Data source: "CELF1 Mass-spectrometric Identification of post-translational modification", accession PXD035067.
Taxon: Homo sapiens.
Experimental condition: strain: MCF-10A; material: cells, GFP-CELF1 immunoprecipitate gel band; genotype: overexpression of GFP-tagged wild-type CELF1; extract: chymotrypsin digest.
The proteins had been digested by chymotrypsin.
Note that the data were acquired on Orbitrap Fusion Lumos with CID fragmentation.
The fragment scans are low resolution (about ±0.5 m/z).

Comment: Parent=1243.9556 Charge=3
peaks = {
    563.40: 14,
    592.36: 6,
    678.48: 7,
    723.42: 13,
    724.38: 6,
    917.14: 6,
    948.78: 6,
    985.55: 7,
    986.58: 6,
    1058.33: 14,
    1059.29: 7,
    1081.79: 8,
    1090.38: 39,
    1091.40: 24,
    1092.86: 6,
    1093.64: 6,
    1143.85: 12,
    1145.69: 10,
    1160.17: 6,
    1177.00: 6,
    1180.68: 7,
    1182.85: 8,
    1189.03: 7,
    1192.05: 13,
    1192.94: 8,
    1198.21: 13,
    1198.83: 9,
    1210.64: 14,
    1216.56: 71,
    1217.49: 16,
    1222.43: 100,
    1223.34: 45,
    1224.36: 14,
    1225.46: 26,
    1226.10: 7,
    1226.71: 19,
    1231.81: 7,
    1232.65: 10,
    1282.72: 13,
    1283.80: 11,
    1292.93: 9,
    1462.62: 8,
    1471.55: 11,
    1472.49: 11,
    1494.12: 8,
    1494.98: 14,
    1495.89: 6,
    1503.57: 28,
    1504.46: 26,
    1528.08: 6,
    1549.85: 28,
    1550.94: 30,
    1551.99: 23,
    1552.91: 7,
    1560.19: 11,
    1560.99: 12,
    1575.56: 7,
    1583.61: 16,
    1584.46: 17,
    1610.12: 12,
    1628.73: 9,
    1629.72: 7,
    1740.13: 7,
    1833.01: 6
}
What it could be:
1) HNMKVLPGMHHPIQM(+15.99)KPADSEKNNAVEDRKLF at M+2 (confidence 85%)
Chemical formula: C161H259N49O47S3; Intensity explained: 28%; Backbone bonds with an ion: 9 of 31
Explained peaks:
y4 563.40
b5-H2O 592.36
y5 678.48
b6 723.42
b6 iso1 724.38
y16 2+ 917.14
b16 2+ 948.78
b19 2+ 1090.38
b10 1145.69
b21 2+ 1198.21
b11 1282.72
b11 iso1 1283.80
y26 2+ 1503.57
y13 1549.85
y27-H2O 2+ 1550.94
y27 2+ 1560.19
b28 2+ 1583.61
y16 1833.01